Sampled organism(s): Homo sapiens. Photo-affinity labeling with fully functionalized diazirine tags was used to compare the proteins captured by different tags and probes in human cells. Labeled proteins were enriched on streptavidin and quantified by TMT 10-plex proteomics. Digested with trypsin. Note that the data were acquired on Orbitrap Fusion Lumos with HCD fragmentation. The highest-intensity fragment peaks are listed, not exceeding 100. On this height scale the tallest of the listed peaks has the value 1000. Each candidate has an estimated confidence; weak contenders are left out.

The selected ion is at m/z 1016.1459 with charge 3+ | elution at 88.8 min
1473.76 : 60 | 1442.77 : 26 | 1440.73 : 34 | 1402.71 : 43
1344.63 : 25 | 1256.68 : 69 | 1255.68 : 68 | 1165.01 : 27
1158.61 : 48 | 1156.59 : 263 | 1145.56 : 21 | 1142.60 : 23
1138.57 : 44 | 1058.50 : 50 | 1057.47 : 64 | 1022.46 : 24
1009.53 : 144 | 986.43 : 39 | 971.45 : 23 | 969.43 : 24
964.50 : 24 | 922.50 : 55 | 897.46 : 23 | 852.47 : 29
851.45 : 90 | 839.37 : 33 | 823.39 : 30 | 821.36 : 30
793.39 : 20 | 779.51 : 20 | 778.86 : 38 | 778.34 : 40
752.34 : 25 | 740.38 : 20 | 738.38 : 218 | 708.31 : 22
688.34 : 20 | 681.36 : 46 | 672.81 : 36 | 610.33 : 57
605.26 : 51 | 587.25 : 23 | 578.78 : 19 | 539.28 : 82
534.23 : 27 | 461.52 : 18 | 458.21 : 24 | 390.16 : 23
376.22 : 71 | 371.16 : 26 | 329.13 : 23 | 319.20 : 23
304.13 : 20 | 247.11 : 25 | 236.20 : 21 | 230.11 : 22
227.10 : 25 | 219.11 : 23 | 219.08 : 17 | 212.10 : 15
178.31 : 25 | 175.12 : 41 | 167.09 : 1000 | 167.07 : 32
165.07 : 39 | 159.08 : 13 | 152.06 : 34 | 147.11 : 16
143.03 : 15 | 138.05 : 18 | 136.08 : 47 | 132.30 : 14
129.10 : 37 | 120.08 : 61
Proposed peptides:
- SGPEYASFFAVMGASAAM[Oxidation]VFSALGAAYGTAK (firm)
Modifications: oxidation on M18
Theoretical neutral mass: 3045.4252 Da
Mass error: -3.1 ppm
Bonds covered: 20 of 30
Species: Homo sapiens
Residues the ladder does not order: S1-E4, S7-F8, V11-A16, T29-A30
Assignments: 1156.59 -> y12, 738.38 -> y8, 1009.53 -> y11, 851.45 -> y9, 539.28 -> y5, 376.22 -> y4, 1256.68 -> y13 iso1, 1255.68 -> y13, 1057.47 -> b10, 120.08 -> immonium F, 1473.76 -> y15, 610.33 -> y6, 922.50 -> y10, 605.26 -> b6, 136.08 -> immonium Y, 681.36 -> y7, 1138.57 -> y12-18, 1402.71 -> y14, 986.43 -> b9, 129.10 -> y1-18, 839.37 -> b8, 821.36 -> b8-18, 534.23 -> b5, 371.16 -> b4, 227.10 -> internal-PE, 247.11 -> internal-M[Oxidation]V, 587.25 -> b6-18, 390.16 -> internal-PEY, 219.11 -> internal-FA, 319.20 -> y3, 230.11 -> internal-ASA, 219.08 -> internal-AM[Oxidation], 147.11 -> y1, 212.10 -> internal-ASA-18, 159.08 -> internal-AS